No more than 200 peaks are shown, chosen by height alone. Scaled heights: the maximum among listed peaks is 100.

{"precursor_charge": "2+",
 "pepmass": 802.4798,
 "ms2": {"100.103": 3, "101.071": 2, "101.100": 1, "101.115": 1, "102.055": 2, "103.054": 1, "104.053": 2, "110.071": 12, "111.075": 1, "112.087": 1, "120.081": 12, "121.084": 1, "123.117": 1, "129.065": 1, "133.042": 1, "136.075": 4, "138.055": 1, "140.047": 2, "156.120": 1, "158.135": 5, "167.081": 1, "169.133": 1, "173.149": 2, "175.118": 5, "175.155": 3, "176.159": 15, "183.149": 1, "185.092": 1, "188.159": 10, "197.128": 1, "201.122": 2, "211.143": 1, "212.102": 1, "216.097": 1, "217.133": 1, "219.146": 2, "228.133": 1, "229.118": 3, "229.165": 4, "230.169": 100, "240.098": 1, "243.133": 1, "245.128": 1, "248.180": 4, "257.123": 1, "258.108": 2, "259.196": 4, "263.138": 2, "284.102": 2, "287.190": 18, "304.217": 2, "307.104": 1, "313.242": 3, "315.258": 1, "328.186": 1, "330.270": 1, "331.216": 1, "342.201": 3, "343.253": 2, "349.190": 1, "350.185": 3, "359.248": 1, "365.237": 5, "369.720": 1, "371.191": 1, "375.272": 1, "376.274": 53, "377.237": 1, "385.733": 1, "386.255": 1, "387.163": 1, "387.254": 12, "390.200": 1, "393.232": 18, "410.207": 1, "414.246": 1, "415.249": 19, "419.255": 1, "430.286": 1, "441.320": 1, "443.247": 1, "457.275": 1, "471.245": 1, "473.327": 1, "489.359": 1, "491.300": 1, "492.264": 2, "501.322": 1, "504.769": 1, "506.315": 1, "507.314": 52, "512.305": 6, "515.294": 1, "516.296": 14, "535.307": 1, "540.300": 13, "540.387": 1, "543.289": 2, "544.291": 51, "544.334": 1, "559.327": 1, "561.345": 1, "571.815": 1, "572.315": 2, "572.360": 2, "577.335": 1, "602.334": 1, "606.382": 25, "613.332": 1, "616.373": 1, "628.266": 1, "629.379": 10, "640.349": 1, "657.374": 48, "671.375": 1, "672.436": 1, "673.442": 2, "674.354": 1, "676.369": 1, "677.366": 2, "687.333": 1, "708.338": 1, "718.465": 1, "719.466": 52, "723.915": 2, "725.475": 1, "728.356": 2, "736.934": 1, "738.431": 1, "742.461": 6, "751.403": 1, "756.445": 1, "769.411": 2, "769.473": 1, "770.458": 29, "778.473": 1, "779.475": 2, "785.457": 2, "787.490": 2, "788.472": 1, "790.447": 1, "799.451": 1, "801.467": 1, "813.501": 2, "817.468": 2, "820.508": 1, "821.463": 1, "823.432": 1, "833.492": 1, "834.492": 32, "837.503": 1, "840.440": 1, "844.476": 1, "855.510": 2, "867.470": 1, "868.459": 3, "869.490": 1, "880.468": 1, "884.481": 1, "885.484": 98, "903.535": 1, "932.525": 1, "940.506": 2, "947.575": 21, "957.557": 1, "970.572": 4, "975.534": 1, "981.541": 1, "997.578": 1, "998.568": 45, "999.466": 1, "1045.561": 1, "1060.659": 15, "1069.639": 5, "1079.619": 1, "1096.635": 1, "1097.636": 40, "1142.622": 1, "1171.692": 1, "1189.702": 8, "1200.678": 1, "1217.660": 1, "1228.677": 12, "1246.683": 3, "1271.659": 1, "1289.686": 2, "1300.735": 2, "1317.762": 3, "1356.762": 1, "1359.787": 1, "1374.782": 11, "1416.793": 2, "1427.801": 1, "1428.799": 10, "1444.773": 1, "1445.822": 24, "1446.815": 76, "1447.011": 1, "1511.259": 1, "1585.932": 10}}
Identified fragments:
| m/z | ion |
|---|---|
| 101.07 | imm Q |
| 102.06 | imm E |
| 104.05 | imm M |
| 201.12 | int. ID-CO |
| 229.12 | int. ID |
| 230.17 | tag ion |
| 240.10 | int. QE-H2O |
| 243.13 | int. EL |
| 258.11 | int. QE |
| 259.20 | a1 |
| 287.19 | b1 |
| 328.19 | int. DLV |
| 342.20 | int. LID |
| 359.25 | y1-NH3 |
| 371.19 | int. QEL |
| 376.27 | y1 |
| 387.25 | a2 |
| 415.25 | b2 |
| 471.25 | int. ELID |
| 507.31 | y2 |
| 516.30 | a3 |
| 544.29 | b3 |
| 606.38 | y3 |
| 629.38 | a4 |
| 640.35 | b4-NH3 |
| 657.37 | b4 |
| 719.47 | y4 |
| 742.46 | a5 |
| 770.46 | b5 |
| 817.47 | y5-NH3 |
| 834.49 | y5 |
| 867.47 | b6-H2O |
| 868.46 | b6-NH3 |
| 885.48 | b6 |
| 947.58 | y6 |
| 970.57 | a7 |
| 981.54 | b7-NH3 |
| 998.57 | b7 |
| 1060.66 | y7 |
| 1069.64 | a8 |
| 1079.62 | b8-H2O |
| 1097.64 | b8 |
| 1171.69 | y8-H2O |
| 1189.70 | y8 |
| 1200.68 | a9 |
| 1228.68 | b9 |
| 1300.74 | y9-NH3 |
| 1317.76 | y9 |
Proposed peptide: (tmt)-GQELIDLVMK(tmt)
ID confidence: secure
Calculated monoisotopic mass: 1602.9421 Da
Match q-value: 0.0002
Organism: Nematostella vectensis
Measured neutral mass: 1602.945 Da
Stretches of unproven order: none

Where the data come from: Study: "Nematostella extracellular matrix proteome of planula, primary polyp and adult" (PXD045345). The analysed material came from Nematostella vectensis. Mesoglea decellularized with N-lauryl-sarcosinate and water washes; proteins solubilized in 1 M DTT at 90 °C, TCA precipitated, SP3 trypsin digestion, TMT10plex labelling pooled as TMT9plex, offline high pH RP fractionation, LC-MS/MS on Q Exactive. Experimental condition: material: decellularized mesoglea (extracellular matrix). The enzyme used for digestion was trypsin. Acquisition was done on Q Exactive.